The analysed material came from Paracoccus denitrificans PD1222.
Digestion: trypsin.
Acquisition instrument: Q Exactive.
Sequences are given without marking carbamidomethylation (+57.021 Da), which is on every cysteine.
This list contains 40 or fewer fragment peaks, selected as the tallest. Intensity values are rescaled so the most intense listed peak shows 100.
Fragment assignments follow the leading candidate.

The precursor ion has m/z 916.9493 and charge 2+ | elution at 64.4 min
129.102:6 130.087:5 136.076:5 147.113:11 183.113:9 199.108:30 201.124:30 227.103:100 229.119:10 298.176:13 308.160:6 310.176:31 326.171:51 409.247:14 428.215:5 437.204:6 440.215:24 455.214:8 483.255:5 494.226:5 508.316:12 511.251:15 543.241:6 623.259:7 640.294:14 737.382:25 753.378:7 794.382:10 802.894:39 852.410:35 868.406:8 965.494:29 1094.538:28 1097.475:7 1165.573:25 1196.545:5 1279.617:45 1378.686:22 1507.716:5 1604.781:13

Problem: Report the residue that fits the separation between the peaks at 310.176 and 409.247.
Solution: Taking the difference yields 99.071, in agreement with valine (V), residue mass 99.068.

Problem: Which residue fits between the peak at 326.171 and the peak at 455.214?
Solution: Gap 129.043: glutamate (E), residue mass 129.043.

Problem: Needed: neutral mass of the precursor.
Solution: The expression (m/z − 1.00728) × 2 evaluates to 1831.884 Da.

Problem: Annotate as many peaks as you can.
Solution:
129.102,y1-H2O
130.087,y1-NH3
136.076,Imm-Y
147.113,y1
199.108,int PE-CO
201.124,a2
227.103,int PE
229.119,b2
298.176,a3
308.160,b3-H2O
310.176,y2
326.171,b3
409.247,y3
428.215,int NAEI
437.204,b4-H2O
440.215,int PEVN
455.214,b4
483.255,y9++
508.316,y4
511.251,int PEVNA
640.294,int PEVNAE
737.382,y7
794.382,y15-NH3++
802.894,y15++
852.410,y8
868.406,b8
965.494,y9
1094.538,y10
1165.573,y11
1279.617,y12
1378.686,y13
1507.716,y14
1604.781,y15

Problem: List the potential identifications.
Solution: EVPEVNAEIDGGDVVYK (confidence 0.99)